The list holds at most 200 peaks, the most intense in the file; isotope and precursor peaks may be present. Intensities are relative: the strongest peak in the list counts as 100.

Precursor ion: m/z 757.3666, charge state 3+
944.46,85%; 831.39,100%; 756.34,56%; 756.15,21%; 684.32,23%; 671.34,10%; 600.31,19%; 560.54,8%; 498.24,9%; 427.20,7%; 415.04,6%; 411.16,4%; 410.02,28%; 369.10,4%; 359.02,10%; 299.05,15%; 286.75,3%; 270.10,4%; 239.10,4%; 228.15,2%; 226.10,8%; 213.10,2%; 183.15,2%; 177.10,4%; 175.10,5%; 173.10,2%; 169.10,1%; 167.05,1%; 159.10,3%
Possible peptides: {"(cam)-FPQVAATGDGPDIIFWAHDR": 0.35}
Fragment assignments:
mz,ion
427.20,y3
498.24,y4
684.32,y5
831.39,y6
600.31,b5
671.34,b6
944.46,b9
177.10,a1

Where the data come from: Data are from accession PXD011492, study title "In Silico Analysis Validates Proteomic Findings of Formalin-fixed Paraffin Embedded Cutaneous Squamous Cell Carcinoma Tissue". Taxonomy: Homo sapiens. Sample details: material: skin tissue, formalin-fixed paraffin-embedded, laser-capture microdissected; clinical group: normal skin. The proteins had been digested by trypsin. The mass spectrometer used for acquisition was LTQ Orbitrap.